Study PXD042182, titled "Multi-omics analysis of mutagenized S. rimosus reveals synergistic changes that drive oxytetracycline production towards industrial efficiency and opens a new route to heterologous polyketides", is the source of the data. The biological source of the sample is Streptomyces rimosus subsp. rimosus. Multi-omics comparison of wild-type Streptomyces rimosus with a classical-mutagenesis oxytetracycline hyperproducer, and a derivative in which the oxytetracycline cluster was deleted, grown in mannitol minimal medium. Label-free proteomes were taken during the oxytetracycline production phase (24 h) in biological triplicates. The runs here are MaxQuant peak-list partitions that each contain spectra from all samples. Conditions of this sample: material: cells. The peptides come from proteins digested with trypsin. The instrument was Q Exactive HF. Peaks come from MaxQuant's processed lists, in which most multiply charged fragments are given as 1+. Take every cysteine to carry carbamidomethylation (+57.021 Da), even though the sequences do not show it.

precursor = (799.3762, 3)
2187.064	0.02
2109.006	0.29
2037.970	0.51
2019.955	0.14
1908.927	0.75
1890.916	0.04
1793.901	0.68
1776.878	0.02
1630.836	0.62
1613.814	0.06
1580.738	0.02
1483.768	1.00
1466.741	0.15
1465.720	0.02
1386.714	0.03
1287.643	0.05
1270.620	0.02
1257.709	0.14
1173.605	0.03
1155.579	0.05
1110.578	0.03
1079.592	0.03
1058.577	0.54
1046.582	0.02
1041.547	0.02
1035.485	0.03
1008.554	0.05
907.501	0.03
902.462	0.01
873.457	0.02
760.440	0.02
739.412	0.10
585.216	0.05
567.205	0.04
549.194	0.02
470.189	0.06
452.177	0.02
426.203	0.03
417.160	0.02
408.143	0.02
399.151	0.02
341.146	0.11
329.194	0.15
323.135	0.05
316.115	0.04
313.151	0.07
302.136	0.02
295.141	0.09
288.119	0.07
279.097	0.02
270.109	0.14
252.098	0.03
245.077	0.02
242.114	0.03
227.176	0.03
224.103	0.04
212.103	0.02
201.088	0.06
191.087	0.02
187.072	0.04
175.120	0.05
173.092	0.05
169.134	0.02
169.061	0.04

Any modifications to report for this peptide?
Modifications to report: none.

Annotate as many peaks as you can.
{"y1 +R": 175.120, "y3 +GP": 329.194, "y7": 739.412, "y9 +YR": 1058.577, "y10 +D": 1173.605, "y11 +N": 1287.643, "y12 +V": 1386.714, "y13 +P": 1483.768, "y14 +F": 1630.836, "y15 +Y": 1793.901, "y16 +D": 1908.927, "y17 +E": 2037.970, "y18 +A": 2109.006, "b2 +EG": 187.072, "b3 +T": 288.119, "y9-NH3": 1041.547, "y11-NH3": 1270.620, "y13-NH3": 1466.741, "y14-NH3": 1613.814, "y15-NH3": 1776.878, "y16-H2O": 1890.916, "y17-H2O": 2019.955, "b2-H2O": 169.061, "b3-H2O": 270.109, "b4-H2O": 341.146, "b5-H2O": 470.189, "b6-H2O": 585.216, "TA internal": 173.092, "AE internal": 201.088, "ED internal": 245.077, "DY internal": 279.097, "TAE internal": 302.136, "AED internal": 316.115, "EDY internal": 408.143, "TAED internal": 417.160}

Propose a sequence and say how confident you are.
EGTAEDYFPVNDYRPLAEGPR [99%]